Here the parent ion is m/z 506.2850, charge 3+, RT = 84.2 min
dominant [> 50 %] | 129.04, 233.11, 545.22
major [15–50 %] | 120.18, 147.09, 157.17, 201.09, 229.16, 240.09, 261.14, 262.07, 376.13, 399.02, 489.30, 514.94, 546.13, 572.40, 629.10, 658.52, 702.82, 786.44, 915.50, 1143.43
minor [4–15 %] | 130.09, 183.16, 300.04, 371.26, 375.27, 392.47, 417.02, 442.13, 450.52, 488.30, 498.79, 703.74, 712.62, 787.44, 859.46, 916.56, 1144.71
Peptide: IFLDIEKLPWDK - 99%
Modifications: none; Elemental formula: C74H113N15O19; Share of listed intensity explained: 67%; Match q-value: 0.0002; Source protein: Alpha-1,4 glucan phosphorylase (pygl.L, A0A974C865); Organism: Xenopus laevis; Stretches of unproven order: P9-W10
Peak annotations:
F immonium 120.18
y1-H2O 129.04
y1 147.09
a2 233.11
b2 261.14
y2 262.07
b4 489.30
y8++ 514.94
y4 545.22
y4 iso1 546.13
y9++ 572.40
y10++ 629.10
y5 658.52
y11++ 702.82
y6 786.44
b7 859.46
y7 915.50
y7 iso1 916.56

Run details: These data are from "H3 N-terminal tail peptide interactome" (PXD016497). The sample was sourced from Xenopus laevis. Recorded for this sample: material: egg extract; extract: biotinylated H3.3 N-terminal tail peptide pull-down, streptavidin beads. Digested with trypsin. Acquired on Orbitrap Fusion with HCD. Expect fragment mass errors of up to 0.5 m/z.